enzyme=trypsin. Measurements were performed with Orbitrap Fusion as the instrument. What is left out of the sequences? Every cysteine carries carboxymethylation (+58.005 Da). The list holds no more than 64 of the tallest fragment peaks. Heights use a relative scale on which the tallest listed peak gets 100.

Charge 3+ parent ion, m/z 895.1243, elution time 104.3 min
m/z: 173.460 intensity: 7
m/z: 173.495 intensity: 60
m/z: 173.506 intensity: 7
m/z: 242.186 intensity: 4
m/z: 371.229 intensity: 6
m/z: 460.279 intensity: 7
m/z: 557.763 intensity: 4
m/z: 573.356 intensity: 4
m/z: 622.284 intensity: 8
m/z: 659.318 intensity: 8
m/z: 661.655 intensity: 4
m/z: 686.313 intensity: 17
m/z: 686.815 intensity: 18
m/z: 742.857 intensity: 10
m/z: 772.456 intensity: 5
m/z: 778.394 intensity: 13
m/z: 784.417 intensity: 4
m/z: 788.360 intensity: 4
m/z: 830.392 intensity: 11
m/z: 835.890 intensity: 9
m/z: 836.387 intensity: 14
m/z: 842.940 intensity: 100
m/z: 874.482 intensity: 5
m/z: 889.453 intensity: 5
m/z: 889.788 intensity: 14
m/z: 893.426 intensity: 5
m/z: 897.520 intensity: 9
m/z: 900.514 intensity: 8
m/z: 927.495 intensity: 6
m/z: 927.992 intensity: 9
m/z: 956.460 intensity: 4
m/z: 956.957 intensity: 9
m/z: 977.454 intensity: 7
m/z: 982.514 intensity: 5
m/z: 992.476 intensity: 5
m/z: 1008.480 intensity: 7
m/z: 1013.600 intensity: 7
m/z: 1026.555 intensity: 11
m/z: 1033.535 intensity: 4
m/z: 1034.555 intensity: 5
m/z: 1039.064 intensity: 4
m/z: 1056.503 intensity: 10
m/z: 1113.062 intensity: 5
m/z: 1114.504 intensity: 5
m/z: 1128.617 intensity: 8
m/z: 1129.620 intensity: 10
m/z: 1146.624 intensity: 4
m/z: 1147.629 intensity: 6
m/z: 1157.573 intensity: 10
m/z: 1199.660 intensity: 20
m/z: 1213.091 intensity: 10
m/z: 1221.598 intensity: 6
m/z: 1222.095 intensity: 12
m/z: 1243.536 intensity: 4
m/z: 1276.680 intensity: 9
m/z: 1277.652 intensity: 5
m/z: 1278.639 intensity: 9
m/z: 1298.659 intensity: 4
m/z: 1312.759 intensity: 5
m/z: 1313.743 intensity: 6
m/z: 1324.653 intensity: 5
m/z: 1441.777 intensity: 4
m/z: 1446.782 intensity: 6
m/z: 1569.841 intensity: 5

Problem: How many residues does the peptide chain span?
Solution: Residue count: 24.

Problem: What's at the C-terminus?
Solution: Lysine, i.e. K.

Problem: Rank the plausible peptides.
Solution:
#1 KLEGEASDFHEQIADLQAQIAELK (confidence 99%)

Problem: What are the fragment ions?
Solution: y4 at 460.279, y5 at 573.356, y7 at 772.456, y8 at 900.514, y9 at 1013.600, y10 at 1128.617, y11 at 1199.660, y12 at 1312.759, y14 at 1569.841, y16++ at 927.495, y22++ at 1221.598, b2 at 242.186, b3 at 371.229, b8 at 830.392, b9 at 977.454, b10 at 1114.504, b10++ at 557.763, b11 at 1243.536, b11++ at 622.284, b12++ at 686.313, b13++ at 742.857, b15++ at 835.890, b17++ at 956.460, y22-NH3++ at 1213.091, parent-NH3+++ at 889.453, b12++ iso1 at 686.815, b15++ iso1 at 836.387, parent-NH3+++ iso1 at 889.788, y16++ iso1 at 927.992, b17++ iso1 at 956.957, y10 iso1 at 1129.620, y22++ iso1 at 1222.095

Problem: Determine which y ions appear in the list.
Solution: y4, y5, y7, y8, y9, y10, y11, y12, y14, y16 and y22.